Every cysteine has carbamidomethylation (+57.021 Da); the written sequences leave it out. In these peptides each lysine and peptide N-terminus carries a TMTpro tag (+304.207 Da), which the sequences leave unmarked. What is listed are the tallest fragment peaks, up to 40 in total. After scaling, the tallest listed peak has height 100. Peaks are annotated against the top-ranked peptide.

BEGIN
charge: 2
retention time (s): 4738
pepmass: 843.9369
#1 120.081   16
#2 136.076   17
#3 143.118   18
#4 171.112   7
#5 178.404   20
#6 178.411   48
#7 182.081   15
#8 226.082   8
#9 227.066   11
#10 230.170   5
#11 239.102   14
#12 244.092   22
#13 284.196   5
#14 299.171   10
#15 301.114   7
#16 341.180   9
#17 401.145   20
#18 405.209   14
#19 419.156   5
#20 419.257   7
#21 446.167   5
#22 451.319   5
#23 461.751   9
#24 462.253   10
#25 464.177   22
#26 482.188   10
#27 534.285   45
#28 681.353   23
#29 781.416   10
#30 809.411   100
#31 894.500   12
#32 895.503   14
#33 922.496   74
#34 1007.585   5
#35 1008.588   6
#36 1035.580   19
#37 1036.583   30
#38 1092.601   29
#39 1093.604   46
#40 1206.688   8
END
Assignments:
| m/z | ion |
|---|---|
| 120.081 | imm F |
| 136.076 | imm Y |
| 143.118 | int. IG-CO |
| 171.112 | int. IG |
| 182.081 | y1+ |
| 239.102 | y2+ |
| 244.092 | int. QD |
| 284.196 | int. LIG |
| 299.171 | int. GIQ |
| 301.114 | int. QDG |
| 419.257 | b1+ |
| 464.177 | y4-H2O+ |
| 482.188 | y4+ |
| 534.285 | b2+ |
| 681.353 | b3+ |
| 781.416 | a4+ |
| 809.411 | b4+ |
| 894.500 | a5+ |
| 895.503 | a5+ 13C |
| 922.496 | b5+ |
| 1007.585 | a6+ |
| 1008.588 | a6+ 13C |
| 1035.580 | b6+ |
| 1092.601 | b7+ |
Peptide call: NDFQLIGIQDGY
Assignment confidence: 0.99
PTMs: only the fixed ones | Calculated mass: 1685.8585 Da | Mass error: +0.4 ppm | Intensity explained: 67% | Peptide ends: one end was not made by the enzyme | Stretches of unproven order: Q9-D10

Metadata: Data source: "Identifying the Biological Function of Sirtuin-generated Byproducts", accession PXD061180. The biological source of the sample is Homo sapiens. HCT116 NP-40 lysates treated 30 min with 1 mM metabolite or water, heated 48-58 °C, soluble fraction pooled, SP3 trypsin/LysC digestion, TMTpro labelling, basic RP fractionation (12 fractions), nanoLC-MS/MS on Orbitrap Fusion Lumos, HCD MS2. For digestion, trypsin was used. The measurements used Orbitrap Fusion Lumos as the mass spectrometer and HCD for fragmentation.